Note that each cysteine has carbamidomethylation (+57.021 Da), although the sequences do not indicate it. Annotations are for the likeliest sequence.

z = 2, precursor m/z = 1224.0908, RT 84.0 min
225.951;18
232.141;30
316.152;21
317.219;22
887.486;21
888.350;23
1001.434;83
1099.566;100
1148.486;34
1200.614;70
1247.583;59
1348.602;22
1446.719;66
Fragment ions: 317.219 -> y(3), 887.486 -> y(8), 888.350 -> b(8), 1001.434 -> b(9), 1099.566 -> y(10), 1200.614 -> y(11), 1247.583 -> b(11)
Candidates:
#1 GFTQDDSHLFVTPDQLEAEVAK: 90%
Modified residues: none; Molecular formula: C108H163N27O38; Mass error: +0.7 ppm; Explained intensity: 66%; Bond coverage: 6 of 21; Residues the ladder does not order: G1-H8, F10-V11, P13-D14, Q15-E19, V20-K22

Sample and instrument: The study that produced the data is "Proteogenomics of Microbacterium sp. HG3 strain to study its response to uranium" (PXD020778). organism=Microbacterium sp. Sample details: strain: HG3. The sample was digested using trypsin. Instrument used: Q Exactive HF.